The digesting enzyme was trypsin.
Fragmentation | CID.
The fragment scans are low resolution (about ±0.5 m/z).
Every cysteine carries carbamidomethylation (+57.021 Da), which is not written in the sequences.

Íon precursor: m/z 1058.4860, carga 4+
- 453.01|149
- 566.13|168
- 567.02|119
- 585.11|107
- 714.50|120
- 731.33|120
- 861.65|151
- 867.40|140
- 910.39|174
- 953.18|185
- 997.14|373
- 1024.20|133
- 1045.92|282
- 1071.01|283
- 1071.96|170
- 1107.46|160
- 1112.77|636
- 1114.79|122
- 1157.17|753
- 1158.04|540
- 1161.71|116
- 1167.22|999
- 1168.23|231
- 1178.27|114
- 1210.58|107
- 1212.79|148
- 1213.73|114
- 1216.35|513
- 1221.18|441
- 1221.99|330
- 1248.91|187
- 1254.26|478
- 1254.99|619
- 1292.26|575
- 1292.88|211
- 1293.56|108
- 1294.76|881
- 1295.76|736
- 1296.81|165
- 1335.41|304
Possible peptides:
1) LNEIDFYEAFMEEPM[Oxidation]TIPDKPNSEEEIVSFVEEHR with an M+1 precursor	weak
2) LN[Deamidated]EIDFYEAFM[Oxidation]EEPMTIPDKPNSEEEIVSFVEEHR	very weak
Assigned peaks (top candidate):
  1071.01 y18++
  1178.27 y20++ +TI
  910.39 y23+++ +EPM[Oxidation]
  953.18 y24+++ +E
  997.14 y25+++ +M
  1112.77 y28+++ +EAF
  1167.22 y29+++ +Y
  1216.35 y30+++ +F
  1254.26 y31+++ +D
  1292.26 y32+++ +I
  1335.41 y33+++ +E
  585.11 b5
  714.50 y18+++ or b6-H2O
  867.40 y22+++ or a7
  1045.92 b17++ or y26+++